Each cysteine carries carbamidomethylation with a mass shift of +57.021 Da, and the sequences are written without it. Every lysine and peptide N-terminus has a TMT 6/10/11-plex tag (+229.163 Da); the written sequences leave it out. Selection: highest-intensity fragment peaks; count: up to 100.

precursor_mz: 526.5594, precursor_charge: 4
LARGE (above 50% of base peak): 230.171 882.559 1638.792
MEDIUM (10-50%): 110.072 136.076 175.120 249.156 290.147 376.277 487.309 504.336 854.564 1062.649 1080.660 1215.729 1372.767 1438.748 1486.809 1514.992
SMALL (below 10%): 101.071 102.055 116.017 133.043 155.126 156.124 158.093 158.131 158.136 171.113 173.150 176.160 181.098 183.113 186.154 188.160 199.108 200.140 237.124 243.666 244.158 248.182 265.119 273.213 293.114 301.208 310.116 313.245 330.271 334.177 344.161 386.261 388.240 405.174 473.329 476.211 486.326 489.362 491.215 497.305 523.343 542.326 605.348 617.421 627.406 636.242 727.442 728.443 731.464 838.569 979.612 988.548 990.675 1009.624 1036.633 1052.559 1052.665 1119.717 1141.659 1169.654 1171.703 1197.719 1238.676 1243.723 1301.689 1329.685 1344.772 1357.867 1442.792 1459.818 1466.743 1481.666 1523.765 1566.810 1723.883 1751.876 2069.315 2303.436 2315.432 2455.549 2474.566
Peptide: ASHKPTYENLQK
Probability correct: 99%
Alternatives: none in contention
Modified residues: only the fixed ones
Formula: C86[13C]12H158N21[15N]3O26
Theoretical neutral mass: 2102.2093 Da
Precursor mass error: -0.4 ppm
Explained intensity: 61%
Bond coverage: 10 of 11
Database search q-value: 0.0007
Taxon: Homo sapiens
Neutral mass: 2102.208 Da
Order taken from the database: H3-K4
Fragment annotation: {"882.559": "b4", "230.171": "tag ion", "376.277": "y1", "504.336": "y2", "854.564": "a4", "1062.649": "b6-H2O", "1080.660": "b6", "1215.729": "a7", "1372.767": "b8", "1486.809": "b9", "487.309": "y2-NH3", "110.072": "immonium H", "136.076": "immonium Y", "388.240": "b2", "1052.665": "a6", "102.055": "immonium E", "1243.723": "b7", "617.421": "y3", "1344.772": "a8", "171.113": "PT-CO internal", "181.098": "PT-H2O internal", "301.208": "b1", "199.108": "PT internal", "979.612": "b5", "486.326": "y2-H2O", "101.071": "immonium Q", "497.305": "a3", "273.213": "a1", "265.119": "TY internal", "731.464": "y4", "293.114": "YE internal", "237.124": "TY-CO internal", "244.158": "y2-NH3^2", "491.215": "PTYE internal"}

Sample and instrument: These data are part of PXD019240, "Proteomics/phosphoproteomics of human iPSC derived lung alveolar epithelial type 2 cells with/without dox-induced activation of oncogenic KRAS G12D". Organism of origin: Homo sapiens. Conditions of this sample: strain: iPSC line with NKX2-1 GFP and SFTPC tdTomato reporters; material: iPSC-derived alveolar epithelial type 2 cells; genotype: doxycycline-inducible KRAS G12D in AAVS1; extract: whole proteome; tmt mix: doxycycline vs vehicle. The proteins were cleaved with trypsin. Acquired on Q Exactive HF-X. Where isotope peaks gave a fragment's charge, it was converted to its singly charged m/z.